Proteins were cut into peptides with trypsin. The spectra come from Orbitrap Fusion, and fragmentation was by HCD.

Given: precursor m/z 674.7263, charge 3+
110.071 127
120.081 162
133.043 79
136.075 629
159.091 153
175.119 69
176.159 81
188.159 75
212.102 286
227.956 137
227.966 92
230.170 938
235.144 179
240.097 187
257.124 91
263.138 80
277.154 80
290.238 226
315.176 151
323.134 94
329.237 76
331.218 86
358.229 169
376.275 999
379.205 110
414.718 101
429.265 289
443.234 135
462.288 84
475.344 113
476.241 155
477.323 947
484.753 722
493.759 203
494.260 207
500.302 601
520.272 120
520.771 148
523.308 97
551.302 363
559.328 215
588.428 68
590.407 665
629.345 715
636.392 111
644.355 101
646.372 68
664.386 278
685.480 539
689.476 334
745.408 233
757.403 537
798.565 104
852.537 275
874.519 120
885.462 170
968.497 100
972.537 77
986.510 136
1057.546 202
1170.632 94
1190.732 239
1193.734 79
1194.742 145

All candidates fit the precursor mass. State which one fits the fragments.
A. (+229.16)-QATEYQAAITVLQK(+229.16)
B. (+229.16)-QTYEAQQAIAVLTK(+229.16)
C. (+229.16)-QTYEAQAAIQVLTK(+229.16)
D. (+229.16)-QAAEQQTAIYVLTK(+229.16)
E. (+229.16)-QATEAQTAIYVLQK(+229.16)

D - (+229.16)-QAAEQQTAIYVLTK(+229.16). Count the b and y ions that match: 3 for A, 6 for B, 6 for C, 14 for D and 3 for E.

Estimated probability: 0.99
Ion assignments: 136.075 (immonium Y) | 230.170 (cleaved tag) | 235.144 (internal-YV-28) | 257.124 (internal-QQ) | 263.138 (internal-YV) | 277.154 (internal-IY) | 358.229 (b1) | 376.275 (y1) | 429.265 (b2) | 477.323 (y2) | 500.302 (b3) | 590.407 (y3) | 629.345 (b4) | 689.476 (y4) | 757.403 (b5) | 852.537 (y5) | 885.462 (b6) | 968.497 (b7-18) | 986.510 (b7) | 1057.546 (b8) | 1170.632 (b9)